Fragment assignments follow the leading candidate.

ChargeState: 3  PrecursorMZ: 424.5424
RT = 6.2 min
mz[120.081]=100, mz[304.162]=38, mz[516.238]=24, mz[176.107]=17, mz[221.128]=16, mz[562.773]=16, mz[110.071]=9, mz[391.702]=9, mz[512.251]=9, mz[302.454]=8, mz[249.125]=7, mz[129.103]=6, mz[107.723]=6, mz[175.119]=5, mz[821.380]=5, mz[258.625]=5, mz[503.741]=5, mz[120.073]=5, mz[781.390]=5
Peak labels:
y1 +R 175.12
y2 +E 304.16
y4 +PD 516.24
y4²⁺ 258.63
y6 +HK 781.39
y8²⁺ +NQ 512.25
y9²⁺ +T 562.77
b2 +FT 249.13
y8-NH3²⁺ 503.74
a2 221.13
imm(H) 110.07
imm(F) 120.08
Peptide matches:
1) FTNQHKPDER, probability 0.99
Molecular formula: C54H82N18O18
Mass error: -0.1 ppm
Explained intensity: 81%
Backbone bonds with an ion: 6 of 9
From protein: EF-hand domain-containing protein (100113589, A0A7M7IVH3)
Residues: 59-68
Organism: Nasonia vitripennis

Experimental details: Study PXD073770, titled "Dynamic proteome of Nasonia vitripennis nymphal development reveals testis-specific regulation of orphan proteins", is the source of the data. organism=Nasonia vitripennis. Digestion: trypsin. For these measurements the instrument was Q Exactive HF.